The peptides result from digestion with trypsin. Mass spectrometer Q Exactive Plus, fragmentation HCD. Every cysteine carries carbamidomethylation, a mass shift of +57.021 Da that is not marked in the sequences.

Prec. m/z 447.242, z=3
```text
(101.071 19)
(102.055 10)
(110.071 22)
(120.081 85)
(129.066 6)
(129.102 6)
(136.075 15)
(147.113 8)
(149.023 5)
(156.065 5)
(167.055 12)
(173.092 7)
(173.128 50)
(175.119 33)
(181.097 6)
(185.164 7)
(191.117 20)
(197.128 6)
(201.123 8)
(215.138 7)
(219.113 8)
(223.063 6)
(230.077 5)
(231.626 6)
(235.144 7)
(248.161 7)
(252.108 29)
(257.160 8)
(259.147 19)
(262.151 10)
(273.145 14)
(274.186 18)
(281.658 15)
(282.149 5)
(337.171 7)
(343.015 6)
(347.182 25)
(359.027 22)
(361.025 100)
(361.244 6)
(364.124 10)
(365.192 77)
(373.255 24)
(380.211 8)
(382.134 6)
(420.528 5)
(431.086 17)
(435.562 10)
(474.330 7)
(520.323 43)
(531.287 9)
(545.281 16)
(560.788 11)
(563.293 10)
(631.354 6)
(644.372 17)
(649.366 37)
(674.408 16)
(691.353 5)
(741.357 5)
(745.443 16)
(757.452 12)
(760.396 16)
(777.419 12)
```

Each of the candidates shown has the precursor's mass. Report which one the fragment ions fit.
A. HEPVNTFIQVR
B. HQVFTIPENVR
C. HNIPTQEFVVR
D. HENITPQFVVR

C, peptide HNIPTQEFVVR. Matched ions (b and y): 2 for A, 3 for B, 12 for C and 5 for D.

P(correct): 99%
Peak assignments: Imm-F (120.081) | b3 (365.192) | y4 (520.323) | y5 (649.366) | y1 (175.119) | b2 (252.108) | b3-H2O (347.182) | y3 (373.255) | Imm-H (110.071) | Imm-Q (101.071) | y2 (274.186) | b5-H2O (545.281) | y6-NH3 (760.396) | b5-H2O^2+ (273.145) | y6 (777.419) | Imm-E (102.055) | b5 (563.293) | y2-NH3 (257.160) | y6-H2O^2+ (380.211) | b6-H2O^2+ (337.171) | y5-H2O (631.354) | b4^2+ (231.626) | b5^2+ (282.149) | b6 (691.353)